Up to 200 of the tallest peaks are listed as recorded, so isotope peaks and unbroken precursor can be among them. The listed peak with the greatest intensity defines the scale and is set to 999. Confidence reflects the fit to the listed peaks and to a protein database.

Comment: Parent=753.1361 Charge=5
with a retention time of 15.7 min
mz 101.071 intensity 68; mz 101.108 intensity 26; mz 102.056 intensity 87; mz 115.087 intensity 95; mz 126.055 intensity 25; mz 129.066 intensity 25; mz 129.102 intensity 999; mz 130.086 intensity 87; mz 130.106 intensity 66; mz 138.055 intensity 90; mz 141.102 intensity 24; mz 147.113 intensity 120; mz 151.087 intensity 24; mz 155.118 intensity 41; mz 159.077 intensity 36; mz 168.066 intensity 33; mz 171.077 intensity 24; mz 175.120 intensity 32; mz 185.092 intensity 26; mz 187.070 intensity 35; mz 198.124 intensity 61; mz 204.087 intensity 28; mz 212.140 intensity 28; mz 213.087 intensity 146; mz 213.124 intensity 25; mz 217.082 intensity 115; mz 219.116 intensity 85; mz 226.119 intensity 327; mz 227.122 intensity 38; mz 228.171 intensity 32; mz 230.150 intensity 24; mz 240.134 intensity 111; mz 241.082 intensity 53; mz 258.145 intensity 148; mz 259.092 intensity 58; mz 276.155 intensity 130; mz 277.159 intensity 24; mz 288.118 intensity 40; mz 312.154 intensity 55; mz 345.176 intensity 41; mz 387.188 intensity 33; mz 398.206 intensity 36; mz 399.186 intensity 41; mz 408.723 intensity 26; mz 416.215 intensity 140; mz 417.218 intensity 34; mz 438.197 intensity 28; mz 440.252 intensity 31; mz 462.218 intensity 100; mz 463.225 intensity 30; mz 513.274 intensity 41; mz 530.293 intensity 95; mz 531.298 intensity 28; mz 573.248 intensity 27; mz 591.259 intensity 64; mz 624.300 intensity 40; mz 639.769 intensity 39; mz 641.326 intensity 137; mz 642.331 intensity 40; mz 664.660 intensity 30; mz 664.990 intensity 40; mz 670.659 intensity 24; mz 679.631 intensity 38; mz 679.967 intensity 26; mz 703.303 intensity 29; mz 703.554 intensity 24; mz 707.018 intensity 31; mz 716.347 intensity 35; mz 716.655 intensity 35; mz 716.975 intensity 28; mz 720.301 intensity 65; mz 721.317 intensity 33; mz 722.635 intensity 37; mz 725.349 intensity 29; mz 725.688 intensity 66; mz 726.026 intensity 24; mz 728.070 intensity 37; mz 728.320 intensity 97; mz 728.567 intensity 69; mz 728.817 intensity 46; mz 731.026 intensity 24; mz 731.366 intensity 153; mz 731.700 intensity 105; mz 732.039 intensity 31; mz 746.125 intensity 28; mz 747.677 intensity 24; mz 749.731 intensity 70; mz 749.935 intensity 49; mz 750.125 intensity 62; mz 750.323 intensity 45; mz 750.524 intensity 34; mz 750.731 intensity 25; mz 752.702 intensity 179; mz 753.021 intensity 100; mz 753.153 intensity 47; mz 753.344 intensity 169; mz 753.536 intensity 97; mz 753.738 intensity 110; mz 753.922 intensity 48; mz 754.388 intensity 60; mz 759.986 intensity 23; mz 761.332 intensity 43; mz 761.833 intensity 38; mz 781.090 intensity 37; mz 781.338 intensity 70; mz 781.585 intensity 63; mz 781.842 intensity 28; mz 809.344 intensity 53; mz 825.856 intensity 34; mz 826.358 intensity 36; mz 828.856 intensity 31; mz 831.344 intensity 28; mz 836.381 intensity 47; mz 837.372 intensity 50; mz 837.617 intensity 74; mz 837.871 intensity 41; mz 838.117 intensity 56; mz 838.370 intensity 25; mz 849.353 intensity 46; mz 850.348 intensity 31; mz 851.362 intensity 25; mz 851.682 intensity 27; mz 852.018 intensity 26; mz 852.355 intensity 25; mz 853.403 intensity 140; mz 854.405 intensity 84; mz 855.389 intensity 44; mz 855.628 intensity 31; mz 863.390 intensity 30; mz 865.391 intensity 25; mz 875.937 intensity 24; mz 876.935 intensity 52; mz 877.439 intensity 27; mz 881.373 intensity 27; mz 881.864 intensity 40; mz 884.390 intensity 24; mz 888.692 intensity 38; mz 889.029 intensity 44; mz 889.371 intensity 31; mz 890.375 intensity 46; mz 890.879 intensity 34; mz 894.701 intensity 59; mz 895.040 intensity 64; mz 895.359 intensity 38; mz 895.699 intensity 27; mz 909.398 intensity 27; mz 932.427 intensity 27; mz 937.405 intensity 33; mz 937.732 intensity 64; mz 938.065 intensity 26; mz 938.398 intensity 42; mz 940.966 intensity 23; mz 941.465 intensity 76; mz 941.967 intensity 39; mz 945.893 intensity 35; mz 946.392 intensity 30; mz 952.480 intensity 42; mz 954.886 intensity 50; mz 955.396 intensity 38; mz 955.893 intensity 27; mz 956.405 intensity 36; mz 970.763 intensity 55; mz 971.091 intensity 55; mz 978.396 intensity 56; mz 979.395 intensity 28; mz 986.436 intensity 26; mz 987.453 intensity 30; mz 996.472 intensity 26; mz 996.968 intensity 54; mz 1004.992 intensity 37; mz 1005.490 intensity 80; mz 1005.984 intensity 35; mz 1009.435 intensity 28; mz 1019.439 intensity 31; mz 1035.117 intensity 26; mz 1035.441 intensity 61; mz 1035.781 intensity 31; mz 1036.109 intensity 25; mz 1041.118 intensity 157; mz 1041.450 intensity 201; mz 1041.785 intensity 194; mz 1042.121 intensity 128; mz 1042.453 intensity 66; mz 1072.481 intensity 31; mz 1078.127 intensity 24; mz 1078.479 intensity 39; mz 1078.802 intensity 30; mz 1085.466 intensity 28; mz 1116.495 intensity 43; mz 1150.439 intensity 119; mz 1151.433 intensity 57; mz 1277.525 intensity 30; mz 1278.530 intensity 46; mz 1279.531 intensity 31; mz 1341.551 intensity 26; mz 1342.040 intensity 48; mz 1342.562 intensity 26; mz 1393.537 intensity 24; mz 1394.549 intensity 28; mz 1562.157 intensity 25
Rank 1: KTDAPQPDVKEEEEEKEEEKDKGDEEEEGEEK, probability 0.99
Mods: none
Theoretical neutral mass: 3760.6447 Da
Share of listed intensity explained: 48%
Bonds covered: 25 of 31
Source protein: Calnexin (CANX, P27824)
Residues: 516-547
Species: Homo sapiens
Peaks accounted for:
imm. Q	101.071
a1	101.108
imm. E	102.056
y1-H2O	129.102
y1-NH3	130.086
y1-H2O isotope	130.106
y1	147.113
b2-H2O	212.140
b2-NH3	213.124
b2	230.150
y2-H2O	258.145
y2	276.155
y2 isotope	277.159
internal TDA	288.118
internal PDV	312.154
b3	345.176
y3-H2O	387.188
b4-H2O	398.206
b4-NH3	399.186
b4	416.215
b4 isotope	417.218
internal PQPD	438.197
internal PDVK	440.252
y4	462.218
y4 isotope	463.225
b5	513.274
y5-H2O	573.248
y5	591.259
b6-NH3	624.300
y11++	639.769
b6	641.326
b6 isotope	642.331
y17+++	679.631
y17+++ isotope	679.967
y6	720.301
y18+++	722.635
b13-H2O++	725.349
b19+++	747.677
precursor-NH3^5	749.731
precursor-NH3^5 isotope	749.935
y13++	761.332
y13++ isotope	761.833
y14++	825.856
y14++ isotope	826.358
y7-H2O	831.344
b8-NH3	836.381
y7	849.353
y21+++	851.682
y21+++ isotope	852.018
y21+++ 2nd isotope	852.355
b8	853.403
b8 isotope	854.405
b15++	863.390
y15-H2O++	881.373
y15-NH3++	881.864
y15++	890.375
y15++ isotope	890.879
y22+++	894.701
y22+++ isotope	895.040
y23+++	937.405
y23+++ isotope	937.732
y23+++ 2nd isotope	938.065
y23+++ 3rd isotope	938.398
y16-H2O++	945.893
y16-H2O++ isotope	946.392
b9	952.480
y16++	954.886
y16++ isotope	955.396
y16++ 2nd isotope	955.893
y8	978.396
y8 isotope	979.395
y26+++	1041.118
y26+++ isotope	1041.450
y26+++ 2nd isotope	1041.785
y26+++ 3rd isotope	1042.121
y10	1150.439
y10 isotope	1151.433
y11	1278.530
y11 isotope	1279.531
y22++	1341.551
y12	1393.537
y12 isotope	1394.549

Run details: Taxon: Homo sapiens. The study asks whether the functional state of cancer-associated fibroblasts can be read from breast tumor tissue proteomes by comparing them with reference proteomes of primary mammary fibroblasts (quiescent, TGFβ- or IL-1β-treated) and a breast carcinoma cell line. This dataset holds the tumor-distant biopsy sections from three breast adenocarcinoma patients, with runs numbered 1 to 8 per patient and each run injected twice. Sample conditions: material: breast tissue section, tumor-distant; clinical group: breast adenocarcinoma; method: label-free LC-MS/MS, Q Exactive. Protein digestion was performed with trypsin. MS2 fragmentation method: HCD.